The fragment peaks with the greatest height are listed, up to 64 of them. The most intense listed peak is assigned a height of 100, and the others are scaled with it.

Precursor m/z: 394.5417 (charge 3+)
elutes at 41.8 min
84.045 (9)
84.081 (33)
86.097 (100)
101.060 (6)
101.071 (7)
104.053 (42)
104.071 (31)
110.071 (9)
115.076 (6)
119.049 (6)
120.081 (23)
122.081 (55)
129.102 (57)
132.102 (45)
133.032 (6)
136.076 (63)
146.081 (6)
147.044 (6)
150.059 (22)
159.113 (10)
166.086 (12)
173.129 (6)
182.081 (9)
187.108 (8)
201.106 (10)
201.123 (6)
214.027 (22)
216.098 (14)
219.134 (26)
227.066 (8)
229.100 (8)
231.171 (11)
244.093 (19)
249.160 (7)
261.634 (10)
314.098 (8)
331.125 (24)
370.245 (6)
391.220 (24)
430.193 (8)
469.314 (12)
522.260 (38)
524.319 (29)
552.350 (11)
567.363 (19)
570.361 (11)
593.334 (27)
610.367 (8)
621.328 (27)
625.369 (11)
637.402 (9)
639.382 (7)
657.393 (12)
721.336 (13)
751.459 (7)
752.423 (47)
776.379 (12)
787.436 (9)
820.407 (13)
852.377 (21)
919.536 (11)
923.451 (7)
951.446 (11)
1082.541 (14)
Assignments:
mz,ion
132.102,y(1) +L
231.171,y(2) +V
752.423,y(6)
1082.541,y(9) +SQD
187.108,b(2) +VS
430.193,b(4) +QD
820.407,b(7) +PRH
951.446,b(8) +M
159.113,a(2)
923.451,a(8)
331.125,int. SQD
391.220,int. PRH
522.260,int. PRHM
621.328,int. PRHMV
84.045,imm. Q-17
86.097,imm. L/I
101.071,imm. Q
104.053,imm. M
110.071,imm. H
Assignment: VSQDPRHMVL
Assignment confidence: 70%
Also possible: SQDPRHMVLV (30%)
More than one peptide fits the precursor and some of the fragments.
Precursor neutral mass: 1180.603 Da

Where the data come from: The study covers Homo sapiens and Human immunodeficiency virus 1. The spectra come from peptides that were not subjected to protease digestion. Instrument | Q Exactive HF.